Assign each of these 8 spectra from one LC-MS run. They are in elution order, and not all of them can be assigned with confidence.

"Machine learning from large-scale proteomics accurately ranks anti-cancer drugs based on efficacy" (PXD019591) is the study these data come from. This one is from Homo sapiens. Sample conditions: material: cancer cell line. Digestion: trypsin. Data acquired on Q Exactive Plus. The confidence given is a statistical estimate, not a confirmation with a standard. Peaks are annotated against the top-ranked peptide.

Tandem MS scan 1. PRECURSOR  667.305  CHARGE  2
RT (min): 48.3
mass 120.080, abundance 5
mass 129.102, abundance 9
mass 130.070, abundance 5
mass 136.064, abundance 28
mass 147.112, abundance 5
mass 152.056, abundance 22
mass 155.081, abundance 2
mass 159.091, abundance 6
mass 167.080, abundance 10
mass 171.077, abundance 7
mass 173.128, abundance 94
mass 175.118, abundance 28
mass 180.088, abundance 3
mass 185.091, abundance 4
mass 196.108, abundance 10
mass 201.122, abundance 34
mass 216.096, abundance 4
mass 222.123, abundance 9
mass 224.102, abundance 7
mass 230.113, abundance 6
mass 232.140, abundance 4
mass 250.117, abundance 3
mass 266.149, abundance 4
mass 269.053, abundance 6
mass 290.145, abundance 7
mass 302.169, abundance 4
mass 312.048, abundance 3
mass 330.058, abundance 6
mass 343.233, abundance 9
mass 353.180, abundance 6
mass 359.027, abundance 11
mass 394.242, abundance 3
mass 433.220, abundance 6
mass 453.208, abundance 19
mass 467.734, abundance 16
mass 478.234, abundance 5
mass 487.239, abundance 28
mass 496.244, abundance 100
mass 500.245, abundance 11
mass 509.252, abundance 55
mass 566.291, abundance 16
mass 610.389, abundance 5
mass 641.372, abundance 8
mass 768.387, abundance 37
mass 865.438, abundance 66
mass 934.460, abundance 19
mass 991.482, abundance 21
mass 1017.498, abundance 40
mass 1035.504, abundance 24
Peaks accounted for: 175.118 (y1 +R); 290.145 (y2 +D); 453.208 (y3 +Y); 566.291 (y4 +L); 768.387 (y6 +TT); 865.438 (y7 +P); 433.220 (y7^2+); 201.122 (b2 +SI); 302.169 (b3 +T); 934.460 (y8-H3PO4); 467.734 (y8-H3PO4^2+); 1035.504 (y9-H3PO4); 173.128 (a2); 269.053 (internal TS(+79.97))
Leading candidate: SITS(+79.97)PTTLYDR
Match confidence: 99%
Close rivals: nothing close
Calculated mass: 1332.5963 Da
Matched intensity: 45%
Backbone bonds with an ion: 8 of 10
From protein: Retinoblastoma-like protein 2 (RBL2, Q08999)
Observed mass: 1332.595 Da

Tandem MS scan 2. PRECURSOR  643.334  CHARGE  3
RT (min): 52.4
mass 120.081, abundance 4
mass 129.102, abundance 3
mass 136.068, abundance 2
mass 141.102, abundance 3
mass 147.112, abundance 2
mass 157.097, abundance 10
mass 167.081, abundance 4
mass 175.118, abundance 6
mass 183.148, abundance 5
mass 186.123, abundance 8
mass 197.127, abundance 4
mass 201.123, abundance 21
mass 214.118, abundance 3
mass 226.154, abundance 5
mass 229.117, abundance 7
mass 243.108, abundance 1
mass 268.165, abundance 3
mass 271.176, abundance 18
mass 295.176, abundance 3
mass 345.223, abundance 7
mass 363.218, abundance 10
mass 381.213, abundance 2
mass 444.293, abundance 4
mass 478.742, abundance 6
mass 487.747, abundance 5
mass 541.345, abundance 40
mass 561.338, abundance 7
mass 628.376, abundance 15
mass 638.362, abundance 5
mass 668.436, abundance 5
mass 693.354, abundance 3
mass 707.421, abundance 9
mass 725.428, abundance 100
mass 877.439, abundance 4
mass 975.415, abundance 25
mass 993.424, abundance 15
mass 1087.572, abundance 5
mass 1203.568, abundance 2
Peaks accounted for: 175.118 (y1 +R); 345.223 (y3 +LG); 444.293 (y4 +V); 541.345 (y5 +P); 271.176 (y5^2+); 628.376 (y6 +S); 725.428 (y7 +P); 363.218 (y7^2+); 229.117 (b2 +DL); 993.424 (b9); 1203.568 (b11 +PI); 877.439 (b17^2+); 707.421 (y7-H2O); 975.415 (b9-H2O); 201.123 (a2); 197.127 (internal PV); 226.154 (internal PK); 381.213 (internal PSPV)
Leading candidate: DLSTS(+79.97)PKPSPIPSPVLGR
Match confidence: 55%
Close rivals: DLS(+79.97)TSPKPSPIPSPVLGR - 15%; DLST(+79.97)SPKPSPIPSPVLGR - 15%; DLSTSPKPS(+79.97)PIPSPVLGR - 5%
The doubt is over which residue is modified.
From protein: EH domain-binding protein 1 (EHBP1, Q8NDI1)
Observed mass: 1926.980 Da

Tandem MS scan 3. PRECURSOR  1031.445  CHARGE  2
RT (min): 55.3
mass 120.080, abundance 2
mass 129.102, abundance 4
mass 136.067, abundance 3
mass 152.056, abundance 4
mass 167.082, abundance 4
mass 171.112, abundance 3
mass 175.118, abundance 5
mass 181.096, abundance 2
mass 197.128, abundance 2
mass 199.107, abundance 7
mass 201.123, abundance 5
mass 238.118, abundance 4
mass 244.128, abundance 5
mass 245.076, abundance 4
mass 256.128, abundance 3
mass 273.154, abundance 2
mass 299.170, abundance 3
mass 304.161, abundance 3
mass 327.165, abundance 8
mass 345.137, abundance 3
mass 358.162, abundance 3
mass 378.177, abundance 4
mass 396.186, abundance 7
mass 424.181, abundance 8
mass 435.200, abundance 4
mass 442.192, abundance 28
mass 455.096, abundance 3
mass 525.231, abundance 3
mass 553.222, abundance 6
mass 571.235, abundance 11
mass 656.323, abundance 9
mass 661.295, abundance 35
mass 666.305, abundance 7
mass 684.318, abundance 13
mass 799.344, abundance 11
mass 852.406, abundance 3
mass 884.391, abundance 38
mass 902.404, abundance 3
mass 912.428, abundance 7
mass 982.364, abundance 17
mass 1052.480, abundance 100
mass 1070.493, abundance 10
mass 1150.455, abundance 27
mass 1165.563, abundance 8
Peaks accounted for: 175.118 (y1 +R); 304.161 (y2 +E); 435.200 (y3 +M); 661.295 (y5 +PE); 982.364 (y8 +PGS(+79.97)); 1150.455 (y10 +PA); 799.344 (b8); 912.428 (b9 +L); 884.391 (y8-H3PO4); 1052.480 (y10-H3PO4); 1165.563 (y11-H3PO4); 201.123 (a2); 171.112 (internal PT-CO); 181.096 (internal PT-H2O); 199.107 (internal PT); 238.118 (internal PTG-H2O); 245.076 (internal DE); 256.128 (internal PTG); 327.165 (internal PTGA); 345.137 (internal TGAD); 358.162 (internal DEL); 442.192 (internal PTGAD); 571.235 (internal PTGADE)
Leading candidate: DLPTGADELPAPGS(+79.97)PEMER
Match confidence: 90%
Close rivals: nothing close
Calculated mass: 2060.8762 Da
Matched intensity: 77%
Backbone bonds with an ion: 7 of 18
From protein: Phosphoinositide 3-kinase regulatory subunit 6 (PIK3R6, Q5UE93)
Observed mass: 2060.875 Da

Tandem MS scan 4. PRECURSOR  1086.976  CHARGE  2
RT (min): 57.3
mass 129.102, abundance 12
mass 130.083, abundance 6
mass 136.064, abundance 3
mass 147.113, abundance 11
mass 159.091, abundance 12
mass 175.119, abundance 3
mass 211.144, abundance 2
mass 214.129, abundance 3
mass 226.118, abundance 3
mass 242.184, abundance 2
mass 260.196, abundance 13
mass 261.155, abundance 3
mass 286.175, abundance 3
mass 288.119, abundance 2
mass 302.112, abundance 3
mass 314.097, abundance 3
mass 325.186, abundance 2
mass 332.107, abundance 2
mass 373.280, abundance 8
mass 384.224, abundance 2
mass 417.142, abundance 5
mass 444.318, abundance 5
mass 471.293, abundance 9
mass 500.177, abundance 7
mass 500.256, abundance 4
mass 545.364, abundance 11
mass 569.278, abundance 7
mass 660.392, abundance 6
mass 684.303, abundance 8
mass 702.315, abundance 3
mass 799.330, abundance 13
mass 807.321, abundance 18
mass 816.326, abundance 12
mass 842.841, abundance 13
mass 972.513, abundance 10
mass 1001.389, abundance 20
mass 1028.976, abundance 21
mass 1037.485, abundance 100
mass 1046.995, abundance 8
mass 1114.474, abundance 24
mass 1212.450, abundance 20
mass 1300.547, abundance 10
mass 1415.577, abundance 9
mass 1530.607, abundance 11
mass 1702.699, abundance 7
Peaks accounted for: 147.113 (y1 +K); 260.196 (y2 +I); 373.280 (y3 +L); 444.318 (y4 +A); 545.364 (y5 +T); 660.392 (y6 +D); 214.129 (b2 +RG); 500.256 (b5 +TGQ); 1212.450 (b11); 129.102 (y1-H2O); 242.184 (y2-H2O); 569.278 (b6-H3PO4); 684.303 (b7-H3PO4); 799.330 (b8-H3PO4); 1001.389 (b10-H3PO4); 1114.474 (b11-H3PO4); 1300.547 (b12-H3PO4); 1415.577 (b13-H3PO4); 1530.607 (b14-H3PO4); 816.326 (b15-H3PO4^2+); 1702.699 (b16-H3PO4); 286.175 (internal TAL); 288.119 (internal DTA); 302.112 (internal WD); 314.097 (internal DDT-H2O); 332.107 (internal DDT); 417.142 (internal WDD); 159.091 (W immonium)
Leading candidate: RGTGQS(+79.97)DDSDIWDDTALIK
Match confidence: 80%
Close rivals: RGTGQSDDS(+79.97)DIWDDTALIK - 20%
The doubt is over which residue is modified.
From protein: Survival motor neuron protein (SMN1, Q16637)
Observed mass: 2171.937 Da

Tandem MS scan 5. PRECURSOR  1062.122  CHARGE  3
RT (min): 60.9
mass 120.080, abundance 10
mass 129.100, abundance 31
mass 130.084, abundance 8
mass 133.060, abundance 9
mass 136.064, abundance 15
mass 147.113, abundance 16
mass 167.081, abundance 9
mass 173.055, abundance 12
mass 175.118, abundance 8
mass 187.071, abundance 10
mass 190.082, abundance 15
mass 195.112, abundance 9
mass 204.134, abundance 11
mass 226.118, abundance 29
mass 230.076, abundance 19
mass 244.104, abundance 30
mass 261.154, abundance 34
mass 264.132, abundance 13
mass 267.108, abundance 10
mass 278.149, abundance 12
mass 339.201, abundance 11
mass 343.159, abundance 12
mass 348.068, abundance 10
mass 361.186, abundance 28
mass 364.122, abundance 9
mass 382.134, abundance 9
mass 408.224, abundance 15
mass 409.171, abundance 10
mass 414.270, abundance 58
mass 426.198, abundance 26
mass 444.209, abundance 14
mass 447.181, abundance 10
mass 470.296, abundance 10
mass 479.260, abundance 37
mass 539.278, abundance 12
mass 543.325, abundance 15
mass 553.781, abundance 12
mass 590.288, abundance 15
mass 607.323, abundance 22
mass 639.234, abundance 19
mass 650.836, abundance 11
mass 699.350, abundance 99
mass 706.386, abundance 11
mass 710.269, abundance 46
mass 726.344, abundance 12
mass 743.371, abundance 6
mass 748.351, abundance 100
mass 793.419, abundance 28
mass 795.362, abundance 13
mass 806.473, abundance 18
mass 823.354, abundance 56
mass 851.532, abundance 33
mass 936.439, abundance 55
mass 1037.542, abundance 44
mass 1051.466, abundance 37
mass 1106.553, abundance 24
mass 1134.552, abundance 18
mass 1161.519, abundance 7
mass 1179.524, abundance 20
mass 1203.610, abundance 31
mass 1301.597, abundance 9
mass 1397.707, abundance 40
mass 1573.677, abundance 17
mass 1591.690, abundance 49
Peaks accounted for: 147.113 (y1 +K); 261.154 (y2 +N); 408.224 (y3 +F); 479.260 (y4 +A); 607.323 (y5 +Q); 706.386 (y6 +V); 793.419 (y7 +S); 1037.542 (y9 +PF); 1301.597 (y11 +PS(+79.97)); 748.351 (y13^2+ +PP); 267.108 (b2 +HE); 382.134 (b3 +D); 639.234 (b5 +EQ); 710.269 (b6 +A); 823.354 (b7 +L); 936.439 (b8 +L); 1051.466 (b9 +D); 1179.524 (b10 +Q); 129.100 (y1-H2O); 130.084 (y1-NH3); 590.288 (y5-NH3); 1106.553 (y10-H3PO4); 553.781 (y10-H3PO4^2+); 1203.610 (y11-H3PO4); 650.836 (y12-H3PO4^2+); 1397.707 (y13-H3PO4); 364.122 (b3-H2O); 1161.519 (b10-H2O); 1591.690 (b14-H3PO4); 795.362 (a7); 195.112 (internal PP); 120.080 (F immonium)
Leading candidate: HEDEQALLDQNS(+79.97)QTPPPS(+79.97)PFSVQAFNK
Match confidence: 85%
Close rivals: HEDEQALLDQNSQT(+79.97)PPPS(+79.97)PFSVQAFNK - 15%
The doubt is over which residue is modified.
Calculated mass: 3183.3588 Da
Matched intensity: 58%
Backbone bonds with an ion: 18 of 26
From protein: E3 ubiquitin-protein ligase MYCBP2 (MYCBP2, O75592)
Observed mass: 3183.344 Da

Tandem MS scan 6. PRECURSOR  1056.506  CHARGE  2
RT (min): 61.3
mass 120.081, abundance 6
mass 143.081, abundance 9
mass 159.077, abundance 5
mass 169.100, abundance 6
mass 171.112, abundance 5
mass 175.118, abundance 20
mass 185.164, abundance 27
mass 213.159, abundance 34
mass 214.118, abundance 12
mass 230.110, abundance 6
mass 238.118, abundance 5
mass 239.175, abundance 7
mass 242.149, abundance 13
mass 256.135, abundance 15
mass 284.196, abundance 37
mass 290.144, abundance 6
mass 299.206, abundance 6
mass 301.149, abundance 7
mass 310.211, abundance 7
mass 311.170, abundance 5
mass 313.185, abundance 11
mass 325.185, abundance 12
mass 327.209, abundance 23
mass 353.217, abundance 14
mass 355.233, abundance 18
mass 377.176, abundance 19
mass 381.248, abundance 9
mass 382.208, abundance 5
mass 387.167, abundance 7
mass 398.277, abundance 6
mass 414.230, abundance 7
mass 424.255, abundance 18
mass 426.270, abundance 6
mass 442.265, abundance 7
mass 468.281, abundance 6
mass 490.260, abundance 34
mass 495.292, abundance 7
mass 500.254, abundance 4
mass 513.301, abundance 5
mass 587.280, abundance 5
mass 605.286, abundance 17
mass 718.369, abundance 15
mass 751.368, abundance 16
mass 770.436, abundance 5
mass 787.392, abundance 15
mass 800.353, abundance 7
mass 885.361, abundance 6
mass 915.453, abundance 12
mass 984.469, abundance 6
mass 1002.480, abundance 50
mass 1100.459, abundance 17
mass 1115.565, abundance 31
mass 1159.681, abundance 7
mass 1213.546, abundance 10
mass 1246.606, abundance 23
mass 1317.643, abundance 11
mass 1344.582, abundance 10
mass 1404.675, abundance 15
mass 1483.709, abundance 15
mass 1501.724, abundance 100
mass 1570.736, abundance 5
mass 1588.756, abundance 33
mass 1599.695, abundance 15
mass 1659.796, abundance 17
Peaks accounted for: 175.118 (y1 +R); 290.144 (y2 +D); 377.176 (y3 +S); 490.260 (y4 +L); 605.286 (y5 +D); 718.369 (y6 +L); 885.361 (y7 +S(+79.97)); 1100.459 (y9 +SQ); 1213.546 (y10 +L); 1344.582 (y11 +M); 1599.695 (y14 +PSA); 800.353 (y14^2+); 213.159 (b2 +LV); 284.196 (b3 +A); 355.233 (b4 +A); 426.270 (b5 +A); 513.301 (b6 +S); 587.280 (y5-H2O); 787.392 (y7-H3PO4); 915.453 (y8-H3PO4); 1002.480 (y9-H3PO4); 1115.565 (y10-H3PO4); 1246.606 (y11-H3PO4); 1317.643 (y12-H3PO4); 1404.675 (y13-H3PO4); 1501.724 (y14-H3PO4); 751.368 (y14-H3PO4^2+); 1588.756 (y15-H3PO4); 1659.796 (y16-H3PO4); 495.292 (b6-H2O); 185.164 (a2); 398.277 (a5); 143.081 (internal AA); 159.077 (internal AS); 171.112 (internal VA); 214.118 (internal AAA); 242.149 (internal VAA); 301.149 (internal AAAS); 313.185 (internal VAAA); 387.167 (internal PSAM); 500.254 (internal PSAML)
Leading candidate: LVAAASPSAMLSQS(+79.97)LDLSDR
Match confidence: 99%
Close rivals: nothing close
Calculated mass: 2110.9970 Da
Matched intensity: 78%
Backbone bonds with an ion: 15 of 19
From protein: Unconventional myosin-IXb (MYO9B, Q13459)
Observed mass: 2110.997 Da

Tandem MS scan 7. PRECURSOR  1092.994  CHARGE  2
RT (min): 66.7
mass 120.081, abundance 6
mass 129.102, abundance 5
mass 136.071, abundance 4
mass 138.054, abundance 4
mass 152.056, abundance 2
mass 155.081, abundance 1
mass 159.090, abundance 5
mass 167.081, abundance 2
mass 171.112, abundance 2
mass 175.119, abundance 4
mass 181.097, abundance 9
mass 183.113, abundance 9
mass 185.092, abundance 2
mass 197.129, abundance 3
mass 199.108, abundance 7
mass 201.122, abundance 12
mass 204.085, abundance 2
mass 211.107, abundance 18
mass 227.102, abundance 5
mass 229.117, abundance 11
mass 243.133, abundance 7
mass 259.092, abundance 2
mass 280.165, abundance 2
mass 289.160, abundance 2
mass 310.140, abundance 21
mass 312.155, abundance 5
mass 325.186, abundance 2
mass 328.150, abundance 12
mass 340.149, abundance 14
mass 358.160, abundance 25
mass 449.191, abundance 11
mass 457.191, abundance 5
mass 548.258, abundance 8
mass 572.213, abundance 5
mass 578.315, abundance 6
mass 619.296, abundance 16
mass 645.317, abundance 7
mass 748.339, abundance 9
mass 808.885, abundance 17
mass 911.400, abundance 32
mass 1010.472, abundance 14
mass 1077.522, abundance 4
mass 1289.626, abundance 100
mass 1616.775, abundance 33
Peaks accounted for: 175.119 (y1 +R); 289.160 (y2 +N); 449.191 (y3 +C(+57.02)); 548.258 (y4 +V); 619.296 (y5 +A); 748.339 (y6 +E); 911.400 (y7 +Y); 1010.472 (y8 +V); 229.117 (b2 +EV); 358.160 (b3 +E); 1289.626 (y11-H3PO4); 645.317 (y11-H3PO4^2+); 1616.775 (y14-H3PO4); 808.885 (y14-H3PO4^2+); 211.107 (b2-H2O); 340.149 (b3-H2O); 201.122 (a2); 171.112 (internal AV); 181.097 (internal PT-H2O); 199.108 (internal PT); 227.102 (internal EP); 243.133 (internal EL); 310.140 (internal PTE-H2O); 328.150 (internal PTE)
Leading candidate: EVELPTEPS(+79.97)LVYEAVC(+57.02)NR
Match confidence: 99%
Close rivals: nothing close
Calculated mass: 2183.9810 Da
Matched intensity: 85%
Backbone bonds with an ion: 10 of 17
From protein: Receptor-interacting serine/threonine-protein kinase 3 (RIPK3, Q9Y572)
Observed mass: 2183.973 Da

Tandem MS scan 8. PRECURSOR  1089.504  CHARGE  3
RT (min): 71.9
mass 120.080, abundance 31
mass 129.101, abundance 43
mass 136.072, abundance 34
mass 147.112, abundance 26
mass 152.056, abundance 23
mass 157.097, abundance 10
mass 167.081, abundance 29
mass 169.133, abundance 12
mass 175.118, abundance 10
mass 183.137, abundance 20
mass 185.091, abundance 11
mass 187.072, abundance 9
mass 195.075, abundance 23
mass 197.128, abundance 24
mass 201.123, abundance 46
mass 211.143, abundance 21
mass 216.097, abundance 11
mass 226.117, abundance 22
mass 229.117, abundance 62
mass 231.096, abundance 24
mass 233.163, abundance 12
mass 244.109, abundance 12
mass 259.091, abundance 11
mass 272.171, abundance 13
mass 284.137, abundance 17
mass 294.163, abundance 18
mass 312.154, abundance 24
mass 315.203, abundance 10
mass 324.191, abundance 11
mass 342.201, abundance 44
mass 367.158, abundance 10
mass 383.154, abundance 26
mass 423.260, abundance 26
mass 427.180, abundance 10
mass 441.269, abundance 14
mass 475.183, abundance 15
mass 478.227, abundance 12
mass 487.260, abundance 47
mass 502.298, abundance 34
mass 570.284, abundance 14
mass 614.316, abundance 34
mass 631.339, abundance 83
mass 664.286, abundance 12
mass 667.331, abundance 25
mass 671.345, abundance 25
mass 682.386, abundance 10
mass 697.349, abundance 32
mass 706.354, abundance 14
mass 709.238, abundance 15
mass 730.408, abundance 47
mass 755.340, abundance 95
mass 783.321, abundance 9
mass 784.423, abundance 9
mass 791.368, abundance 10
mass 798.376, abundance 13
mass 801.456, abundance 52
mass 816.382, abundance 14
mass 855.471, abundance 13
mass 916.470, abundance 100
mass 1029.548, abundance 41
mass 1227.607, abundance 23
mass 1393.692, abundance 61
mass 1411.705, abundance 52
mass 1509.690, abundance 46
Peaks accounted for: 147.112 (y1 +K); 502.298 (y4 +NQL); 631.339 (y5 +E); 730.408 (y6 +V); 801.456 (y7 +A); 916.470 (y8 +D); 1029.548 (y9 +L); 1509.690 (y13); 755.340 (y13^2+); 229.117 (b2 +EV); 342.201 (b3 +L); 441.269 (b4 +V); 816.382 (b7 +EDM); 129.101 (y1-H2O); 614.316 (y5-NH3); 784.423 (y7-NH3); 1227.607 (y11-H3PO4); 1411.705 (y13-H3PO4); 706.354 (y13-H3PO4^2+); 324.191 (b3-H2O); 423.260 (b4-H2O); 667.331 (b6-H2O); 798.376 (b7-H2O); 201.123 (a2); 157.097 (internal PS-CO); 167.081 (internal PS-H2O); 185.091 (internal PS); 187.072 (internal DA); 211.143 (internal LP); 216.097 (internal SQ); 231.096 (internal EE-CO); 259.091 (internal EE); 475.183 (internal VEDM); 709.238 (internal PSS(+79.97)ELD)
Leading candidate: EVLVEDMVSQEEAQGLPSS(+79.97)ELDAVENQLK
Match confidence: 70%
Close rivals: EVLVEDMVSQEEAQGLPS(+79.97)SELDAVENQLK - 20%
The doubt is over which residue is modified.
From protein: Zinc finger protein 24 (ZNF24, P17028)
Observed mass: 3265.490 Da